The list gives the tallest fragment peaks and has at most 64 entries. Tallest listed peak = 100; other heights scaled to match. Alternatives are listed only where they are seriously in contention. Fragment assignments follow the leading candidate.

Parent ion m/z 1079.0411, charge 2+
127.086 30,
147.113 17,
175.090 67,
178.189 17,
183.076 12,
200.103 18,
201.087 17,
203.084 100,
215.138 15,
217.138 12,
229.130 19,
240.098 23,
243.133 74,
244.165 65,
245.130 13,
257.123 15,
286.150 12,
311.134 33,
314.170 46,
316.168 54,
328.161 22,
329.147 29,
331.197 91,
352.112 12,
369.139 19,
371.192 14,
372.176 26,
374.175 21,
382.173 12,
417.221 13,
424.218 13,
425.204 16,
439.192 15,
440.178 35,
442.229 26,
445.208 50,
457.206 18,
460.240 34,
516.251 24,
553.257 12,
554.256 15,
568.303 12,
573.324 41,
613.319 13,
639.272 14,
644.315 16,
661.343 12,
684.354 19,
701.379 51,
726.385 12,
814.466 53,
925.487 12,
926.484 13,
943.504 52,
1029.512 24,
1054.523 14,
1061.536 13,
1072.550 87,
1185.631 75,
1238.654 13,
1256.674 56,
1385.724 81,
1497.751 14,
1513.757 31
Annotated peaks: 147.113 -> y1; 244.165 -> y2; 331.197 -> y3; 460.240 -> y4; 573.324 -> y5; 701.379 -> y6; 814.466 -> y7; 943.504 -> y8; 1072.550 -> y9; 1185.631 -> y10; 1256.674 -> y11; 1385.724 -> y12; 1513.757 -> y13; 203.084 -> b2; 316.168 -> b3; 445.208 -> b4; 516.251 -> b5; 314.170 -> y3-NH3; 442.229 -> y4-H2O; 684.354 -> y6-NH3; 925.487 -> y8-H2O; 926.484 -> y8-NH3; 1238.654 -> y11-H2O; 175.090 -> a2; 183.076 -> EA-H2O internal; 200.103 -> AQ internal; 201.087 -> EA internal; 215.138 -> LE-CO internal; 217.138 -> ML-CO internal; 229.130 -> QQ-CO internal; 243.133 -> LE internal; 245.130 -> ML internal; 257.123 -> QQ internal; 311.134 -> EAQ-H2O internal; 328.161 -> AQQ internal; 329.147 -> EAQ internal; 371.192 -> ELQ internal; 372.176 -> LEE internal; 374.175 -> MLE internal; 457.206 -> EAQQ internal
Candidate peptides: {"AMLEAQQEALEELQLESPK": "99%"}
Mods: none; Calculated monoisotopic mass: 2156.0671 Da; Precursor mass error: +0.3 ppm; Intensity explained: 80%; Bond coverage: 17 of 18; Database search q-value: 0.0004; Residues whose order the peaks leave open: A1-M2

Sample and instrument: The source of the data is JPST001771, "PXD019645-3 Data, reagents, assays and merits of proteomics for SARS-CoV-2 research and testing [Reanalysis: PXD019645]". The proteins had been digested by trypsin. Measurements were performed with Orbitrap Fusion Lumos as the instrument.